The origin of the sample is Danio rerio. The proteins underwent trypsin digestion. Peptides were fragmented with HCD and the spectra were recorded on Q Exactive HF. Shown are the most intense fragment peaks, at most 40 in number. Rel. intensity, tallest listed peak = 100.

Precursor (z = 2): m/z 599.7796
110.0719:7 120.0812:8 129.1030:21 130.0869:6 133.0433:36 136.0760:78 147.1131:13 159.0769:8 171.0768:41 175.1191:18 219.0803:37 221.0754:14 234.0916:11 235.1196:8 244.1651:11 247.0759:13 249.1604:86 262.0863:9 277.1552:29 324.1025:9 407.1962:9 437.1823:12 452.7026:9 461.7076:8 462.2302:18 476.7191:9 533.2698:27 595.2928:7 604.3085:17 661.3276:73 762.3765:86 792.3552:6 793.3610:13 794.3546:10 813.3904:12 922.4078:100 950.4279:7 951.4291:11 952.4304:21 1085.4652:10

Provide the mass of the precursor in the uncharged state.
Evaluating 2 × (m/z − 1.00728) gives 1197.545 Da.

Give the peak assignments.
immonium C(cam) (133.0433) | immonium Y (136.0760) | TG internal (159.0769) | y1 (175.1191) | C[Carbamidomethyl]T-CO internal (234.0916) | a2 (249.1604) | C[Carbamidomethyl]T internal (262.0863) | b2 (277.1552) | YC[Carbamidomethyl] internal (324.1025) | b3 (437.1823) | y9-H2O^2+ (452.7026) | y9^2+ (461.7076) | y4 (462.2302) | y5 (533.2698) | y6 (604.3085) | y7 (661.3276) | y8 (762.3765) | y9 (922.4078) | y10 (1085.4652)

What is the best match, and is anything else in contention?
LYC[Carbamidomethyl]TGAASAER (99%)

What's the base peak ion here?
m/z 922.4078 is y9: the last 9 residues (CTGAASAER), charge 1+.

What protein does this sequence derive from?
Unconventional myosin-Ib (myo1b, A0A8M1RIU5), residues 1103 to 1113.